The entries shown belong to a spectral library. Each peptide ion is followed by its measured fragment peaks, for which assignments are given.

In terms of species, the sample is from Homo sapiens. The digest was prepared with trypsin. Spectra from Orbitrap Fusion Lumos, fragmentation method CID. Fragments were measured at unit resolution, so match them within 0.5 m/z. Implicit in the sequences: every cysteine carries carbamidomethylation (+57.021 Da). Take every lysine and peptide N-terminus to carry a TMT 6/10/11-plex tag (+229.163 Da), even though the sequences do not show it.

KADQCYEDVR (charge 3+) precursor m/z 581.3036
1) 257.17 12
2) 274.25 240 y2
3) 387.32 94 b3 2+
4) 531.34 13
5) 560.19 15
6) 563.31 20
7) 564.70 15
8) 572.33 19
9) 677.53 19
10) 726.10 15
11) 734.95 999 b8 2+
12) 773.53 12
13) 784.51 15
14) 793.16 16
15) 794.15 16
16) 969.49 25 y7
Match confidence: confident

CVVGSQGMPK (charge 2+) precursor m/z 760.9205
1) 230.16 69
2) 362.28 95 a1
3) 376.30 94 y1
4) 390.24 295 b1
5) 461.34 110 a2
6) 473.38 999 y2
7) 474.17 47
8) 489.31 316 b2
9) 560.42 67 a3
10) 588.42 418 b3
11) 604.44 82 y3
12) 644.45 105 y4-NH3
13) 645.43 155 b4
14) 661.48 268 y4
15) 715.49 71 b5-NH3
16) 729.01 81
17) 732.46 131 b5
18) 743.15 98
19) 745.57 176
20) 752.21 270 parent-H2O 2+
21) 772.48 60 y5-NH3
22) 789.58 79 y5
23) 842.49 57 b6-H2O
24) 844.53 57
25) 860.52 228 b6
26) 876.58 131 y6
27) 917.54 299 b7
28) 933.57 575 y7
29) 975.59 67
30) 1020.66 165
31) 1032.68 403 y8
32) 1048.58 759 b8
33) 1131.72 194 y9
34) 1135.59 82
35) 1291.79 120
36) 1362.77 193
37) 1363.80 224
38) 1364.77 88
39) 1365.84 169
40) 1366.80 138
Match confidence: confident